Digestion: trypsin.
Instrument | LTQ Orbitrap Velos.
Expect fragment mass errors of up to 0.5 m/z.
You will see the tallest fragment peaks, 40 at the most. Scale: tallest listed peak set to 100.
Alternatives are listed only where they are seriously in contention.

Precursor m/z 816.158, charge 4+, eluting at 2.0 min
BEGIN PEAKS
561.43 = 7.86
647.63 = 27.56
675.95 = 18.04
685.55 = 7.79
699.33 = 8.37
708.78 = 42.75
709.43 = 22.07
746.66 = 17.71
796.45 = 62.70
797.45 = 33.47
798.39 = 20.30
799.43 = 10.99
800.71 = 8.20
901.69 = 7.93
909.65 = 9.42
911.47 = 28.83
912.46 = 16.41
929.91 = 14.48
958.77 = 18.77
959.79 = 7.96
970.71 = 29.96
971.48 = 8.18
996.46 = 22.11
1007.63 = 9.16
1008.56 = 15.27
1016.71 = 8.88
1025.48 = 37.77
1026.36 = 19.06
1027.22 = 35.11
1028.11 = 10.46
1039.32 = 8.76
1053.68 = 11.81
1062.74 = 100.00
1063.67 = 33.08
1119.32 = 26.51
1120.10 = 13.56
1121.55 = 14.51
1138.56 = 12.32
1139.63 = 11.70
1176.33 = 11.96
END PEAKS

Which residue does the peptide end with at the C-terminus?
Lysine, i.e. K.

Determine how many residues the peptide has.
28 residues long.

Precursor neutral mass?
Result 3260.603 Da; calc: (m/z − 1.00728) × 4.

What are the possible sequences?
#1 ELGTKDDLLEVAM(+15.99)ELEHIALNDPYFIEK (confidence 99%)

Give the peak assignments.
  647.63 b17+++
  699.33 y5
  708.78 b19+++
  746.66 b20+++
  796.45 y6
  797.45 y6 M+1
  909.65 b24+++
  911.47 y7
  912.46 y7 M+1
  958.77 b25+++
  970.71 b17++
  996.46 b26+++
  1008.56 y8-NH3
  1025.48 y8
  1026.36 y8 M+1
  1027.22 b18++
  1053.68 b19-H2O++
  1062.74 b19++
  1119.32 b20++
  1121.55 y9-NH3
  1138.56 y9
  1176.33 b21++

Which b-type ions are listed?
b17, b18, b19, b20, b21, b24, b25 and b26.

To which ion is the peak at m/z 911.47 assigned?
For m/z 911.47, the assignment is y7: the last 7 residues (DPYFIEK), charge 1+.

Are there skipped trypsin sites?
Missed after K5; count 1.

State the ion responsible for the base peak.
m/z 1062.74 is due to b19++, that is, the first 19 residues (ELGTKDDLLEVAMELEHIA), charge 2+.